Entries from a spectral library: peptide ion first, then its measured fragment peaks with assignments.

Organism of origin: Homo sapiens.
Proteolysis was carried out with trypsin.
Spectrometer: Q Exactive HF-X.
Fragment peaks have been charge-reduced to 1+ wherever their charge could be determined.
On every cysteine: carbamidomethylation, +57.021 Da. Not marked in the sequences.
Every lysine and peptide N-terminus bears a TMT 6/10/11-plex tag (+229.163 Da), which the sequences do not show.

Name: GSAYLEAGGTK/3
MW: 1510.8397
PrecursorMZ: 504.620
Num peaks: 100
101.071 4
102.055 20 imm(E)
104.053 1
110.071 16
112.050 3
112.087 2
115.086 1
116.071 2
120.081 3
136.062 1
136.076 19 imm(Y)
141.066 1 internal SA-H2O
152.057 3
153.066 1
155.082 1
158.092 7
159.076 2 internal SA
171.076 2
173.092 2
173.150 2
175.119 14
175.156 2
183.076 2
186.153 2
188.160 2
199.071 1
215.139 3 internal LE-CO
216.098 2 internal GGT
227.103 1
229.167 1
230.161 1 y2-H2O²⁺
230.170 45 whole tag
243.134 4 internal LE
245.125 3
248.181 5
249.160 2
301.243 1
313.243 1
315.259 4
319.702 1
329.240 4
339.234 2
343.254 5
356.157 2
364.197 2
367.229 10
373.183 2
374.224 3 b2
376.276 36 y1
393.233 2
402.256 1
416.250 1
416.271 2
417.266 4 a3
425.730 1
426.885 1
445.261 29 b3
459.312 3 y2-H2O
472.772 2
477.323 25 y2
480.312 6
487.308 7
495.800 5
516.335 13 y3-H2O
529.334 3
534.345 13 y3
546.367 2
550.992 2
573.356 20 y4-H2O
576.356 2
580.329 14 a4
586.340 2
590.406 7
591.367 33 y4
604.352 5
608.324 76 b4
619.402 11
636.431 1
644.394 2 y5-H2O
662.404 12 y5
666.356 5
669.377 2
693.414 5 a5
706.404 1
719.453 2
721.409 30 b5
747.463 4
773.437 3 y6-H2O
774.427 1 y6-NH3
779.442 3
791.446 2 y6
792.431 3
822.457 2
833.451 2
850.468 27
853.486 15
894.478 2
921.476 3
1007.601 100
1510.989 27
How sure: 99%

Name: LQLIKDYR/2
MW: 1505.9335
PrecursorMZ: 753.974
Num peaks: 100
101.071 10 imm(Q)
110.071 7
112.087 2 imm(R-NH3)
120.081 1
136.076 10 imm(Y)
155.126 3
156.123 1
157.133 1
158.092 3 y1-NH3
158.136 2
159.133 2
173.150 3
175.119 15 y1
175.156 1
176.160 2
183.113 2
186.153 2
188.160 3
199.108 3
206.092 1
213.305 4
213.314 2
227.103 2
230.170 38 whole tag
230.178 2
235.119 1
239.114 2
240.098 3
242.150 2
248.180 12
257.124 1
315.259 7 a1
321.156 3 y2-NH3
338.182 73 y2
342.130 1
343.254 8 b1
345.197 6
376.276 8
418.745 2
430.286 6
432.256 1
443.318 1 a2
457.298 1
458.282 12
471.313 8 b2
473.294 1
477.324 4
527.873 1 b5²⁺
556.403 1 a3
571.366 6
584.398 7 b3
605.382 4
618.354 2
621.345 11
655.398 5
676.914 1
689.396 3
697.482 4 b4
707.394 2
709.427 2
720.409 3
725.450 1
735.389 23
744.970 2 parent-H2O²⁺
768.482 2
793.442 1 y4-NH3
802.479 2
820.479 2
827.520 2
834.493 2
836.485 1
837.485 4
848.473 5
923.553 1 y5
965.542 5
976.529 2
982.570 1
1011.640 2
1014.648 2
1036.586 2
1036.640 1 y6
1054.740 1 b5
1093.604 5
1147.669 1 y7-NH3
1164.696 5 y7
1169.767 35 b6
1277.778 4
1290.781 2
1331.792 6
1334.801 2
1348.814 21
1350.820 31
1350.839 8
1446.912 8
1489.917 20
1506.943 100 parent
1567.871 4
1682.903 3
1811.941 1
1908.999 7
How sure: 99%

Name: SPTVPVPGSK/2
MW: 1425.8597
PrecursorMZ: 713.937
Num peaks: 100
101.071 12
102.055 3
110.071 14
115.086 2
120.081 7
133.043 3
136.075 5
156.077 14
159.092 11
169.133 3
173.149 6
175.119 6
176.159 5
178.053 3
181.097 10
182.128 3
183.112 6
186.153 3
188.160 3
191.081 2
197.128 3
199.107 6
200.139 5
209.092 6
210.025 2
226.118 5
227.103 2
230.170 66 whole tag
247.107 2
248.180 4
265.119 2
273.212 3
280.165 5 internal PTV-H2O
289.207 12 a1
298.176 2 internal PTV
301.207 6
317.201 32 b1
325.187 2
337.150 51
358.228 5
376.275 17 y1
408.224 7
416.234 2
436.219 5
443.318 5
447.314 4
459.256 2
460.254 3
462.266 3
463.263 3
463.307 6 y2
471.312 9
487.307 6 a3
515.303 20 b3
520.330 3 y3
536.306 2
542.350 3
570.347 5
572.360 6
578.353 3
586.376 22 a4
587.299 2
596.358 6 b4-H2O
598.336 2
599.371 2 y4-H2O
600.355 23 y4-NH3
603.327 2
614.371 34 b4
617.382 100 y4
650.297 4
669.377 4
686.403 10
704.932 2 parent-H2O²⁺
716.340 2
716.450 3 y5
739.405 2
782.496 3 a6
810.492 10 b6
813.503 47 y6
876.371 5
892.483 2
912.573 3 y7
975.441 6
1088.526 3
1110.672 12 y9
1149.566 4
1151.570 3
1197.707 2
1209.638 6
1268.738 5
1271.746 6
1289.663 13
1306.689 45
1419.778 7
1426.867 67 parent
1521.826 12
1666.872 4
1669.879 2
1684.891 17
1824.993 10
How sure: 99%

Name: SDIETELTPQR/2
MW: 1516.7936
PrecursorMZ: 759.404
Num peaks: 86
101.071 2 imm(Q)
102.055 3 imm(E)
110.071 3
112.087 2 imm(R-NH3)
113.115 3
115.087 2
116.071 1
133.043 1
136.076 2
157.109 1 y1-H2O
157.133 2
158.092 3 y1-NH3
159.092 2
173.150 2
175.119 23 y1
176.160 2
185.128 2
186.153 1
188.160 1
198.124 1
201.123 1
213.087 1
213.633 4
226.119 7
229.167 2
230.170 18 whole tag
231.097 1
243.134 1
243.145 2
248.180 2
269.124 1
272.182 1
286.151 3 y2-NH3
289.207 2 a1
317.202 4 b1
326.169 1
340.198 2
345.224 3
360.244 2
362.260 3
366.177 3
373.136 1
376.276 3
383.204 16 y3-NH3
400.230 8 y3
432.229 20 b2
443.721 2
457.251 1
461.329 2
484.251 2 y4-NH3
501.279 3 y4
517.320 1 a3
545.313 4 b3
588.326 1
590.371 1
614.362 6 y5
646.363 1 a4
674.356 8 b4
703.455 1
757.393 1 b5-H2O
775.405 5 b5
844.452 6 y7
876.451 3 a6
886.438 2 b6-H2O
904.447 16 b6
931.439 1
973.495 3 y8
1017.531 7 b7
1042.553 1
1059.498 2
1074.548 2
1086.578 10 y9
1100.567 3 b8-H2O
1118.579 6 b8
1201.605 4 y10
1230.716 2
1288.638 4
1315.649 2
1318.655 2
1342.659 3
1345.655 2
1359.671 16
1363.683 20
1473.775 10
1499.791 7
1517.802 100 parent
How sure: 99%